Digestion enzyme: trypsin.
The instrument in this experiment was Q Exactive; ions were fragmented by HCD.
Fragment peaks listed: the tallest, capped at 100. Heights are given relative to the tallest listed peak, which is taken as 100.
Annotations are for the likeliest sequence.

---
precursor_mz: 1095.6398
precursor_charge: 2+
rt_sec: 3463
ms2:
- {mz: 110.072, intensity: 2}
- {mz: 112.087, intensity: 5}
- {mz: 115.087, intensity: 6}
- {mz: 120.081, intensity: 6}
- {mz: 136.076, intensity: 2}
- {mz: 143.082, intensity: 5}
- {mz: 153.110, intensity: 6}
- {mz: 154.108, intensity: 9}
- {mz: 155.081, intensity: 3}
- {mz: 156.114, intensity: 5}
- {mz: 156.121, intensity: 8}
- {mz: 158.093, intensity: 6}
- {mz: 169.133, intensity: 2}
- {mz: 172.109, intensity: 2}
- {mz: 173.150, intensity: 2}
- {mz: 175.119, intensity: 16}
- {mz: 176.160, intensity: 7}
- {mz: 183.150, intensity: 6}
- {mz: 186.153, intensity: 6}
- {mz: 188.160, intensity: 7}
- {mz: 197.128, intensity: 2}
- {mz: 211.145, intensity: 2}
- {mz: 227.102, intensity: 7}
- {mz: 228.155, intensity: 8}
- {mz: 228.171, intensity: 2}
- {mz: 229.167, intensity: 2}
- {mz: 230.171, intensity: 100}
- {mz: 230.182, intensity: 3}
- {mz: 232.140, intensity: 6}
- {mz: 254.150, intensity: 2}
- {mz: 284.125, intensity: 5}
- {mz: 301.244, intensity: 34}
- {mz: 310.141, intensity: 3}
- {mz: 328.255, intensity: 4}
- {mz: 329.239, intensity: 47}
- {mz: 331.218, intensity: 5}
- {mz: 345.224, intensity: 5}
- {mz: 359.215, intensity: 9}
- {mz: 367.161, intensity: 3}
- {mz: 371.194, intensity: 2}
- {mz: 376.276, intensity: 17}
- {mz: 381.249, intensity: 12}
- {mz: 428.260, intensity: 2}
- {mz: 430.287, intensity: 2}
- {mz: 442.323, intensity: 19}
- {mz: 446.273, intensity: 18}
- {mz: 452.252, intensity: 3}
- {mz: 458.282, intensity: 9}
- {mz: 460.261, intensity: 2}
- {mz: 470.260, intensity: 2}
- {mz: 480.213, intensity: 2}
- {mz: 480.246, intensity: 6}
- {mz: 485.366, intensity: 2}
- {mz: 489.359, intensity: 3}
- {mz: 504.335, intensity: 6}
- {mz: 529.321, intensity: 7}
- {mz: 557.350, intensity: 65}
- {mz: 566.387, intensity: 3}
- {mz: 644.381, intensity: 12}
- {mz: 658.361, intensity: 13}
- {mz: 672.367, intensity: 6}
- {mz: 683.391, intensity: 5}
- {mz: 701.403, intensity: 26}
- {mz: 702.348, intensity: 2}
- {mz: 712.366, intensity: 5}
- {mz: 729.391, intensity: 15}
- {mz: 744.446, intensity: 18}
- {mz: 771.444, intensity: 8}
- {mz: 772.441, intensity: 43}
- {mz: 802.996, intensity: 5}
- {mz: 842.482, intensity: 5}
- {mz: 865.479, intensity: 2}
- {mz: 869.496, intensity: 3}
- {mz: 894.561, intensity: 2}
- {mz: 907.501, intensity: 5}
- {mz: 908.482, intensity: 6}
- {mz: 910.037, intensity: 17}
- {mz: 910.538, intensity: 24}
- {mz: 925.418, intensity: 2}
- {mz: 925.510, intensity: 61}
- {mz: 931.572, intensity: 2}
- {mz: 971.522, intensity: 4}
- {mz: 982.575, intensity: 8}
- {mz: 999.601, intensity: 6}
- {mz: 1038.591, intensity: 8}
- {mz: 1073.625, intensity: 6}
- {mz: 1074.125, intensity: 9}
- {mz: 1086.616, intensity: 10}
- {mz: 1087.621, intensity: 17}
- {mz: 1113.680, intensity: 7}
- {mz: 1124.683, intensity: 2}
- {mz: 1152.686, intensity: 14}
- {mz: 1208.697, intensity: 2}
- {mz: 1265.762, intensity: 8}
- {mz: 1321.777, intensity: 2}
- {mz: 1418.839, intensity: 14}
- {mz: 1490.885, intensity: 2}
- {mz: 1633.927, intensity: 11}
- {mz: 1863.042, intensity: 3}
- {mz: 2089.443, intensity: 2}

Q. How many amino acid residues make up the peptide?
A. 19 residues in total.

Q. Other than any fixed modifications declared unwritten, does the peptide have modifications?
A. The answer is yes: a TMT 6/10/11-plex tag on the N-terminus and acetylation on K9.

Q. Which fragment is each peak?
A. immonium R-NH3 = 112.087, internal-GP = 155.081, y1-NH3 = 158.093, internal-PV-CO = 169.133, y1 = 175.119, internal-PI-CO = 183.150, internal-PV = 197.128, internal-PI = 211.145, internal-PE = 227.102, tag ion = 230.171, y2 = 232.140, internal-PVG = 254.150, internal-GPE = 284.125, a1 = 301.244, b1 = 329.239, y3 = 345.224, internal-PIK[+42.0106] = 381.249, y4-H2O = 428.260, b2 = 442.323, y4 = 446.273, internal-PVGPE = 480.246, b3 = 557.350, b4 = 644.381, y6 = 672.367, b5-H2O = 683.391, b5 = 701.403, y7-NH3 = 712.366, y7 = 729.391, a6 = 744.446, b6 = 772.441, b7 = 869.496, y9-H2O = 907.501, y9-NH3 = 908.482, y9 = 925.510, b8 = 982.575, y10 = 1038.591, a9 = 1124.683, b9 = 1152.686, y11 = 1208.697, b10 = 1265.762, y12 = 1321.777, y13 = 1418.839, y16 = 1633.927

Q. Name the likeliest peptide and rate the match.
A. [+229.1629]-VLDSGAPIK[+42.0106]IPVGPETLGR
P(correct): 90%

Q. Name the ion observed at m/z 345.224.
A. The peak at m/z 345.224 belongs to y3, i.e. the last 3 residues (LGR), charge 1+.

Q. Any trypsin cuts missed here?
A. No missed cleavages.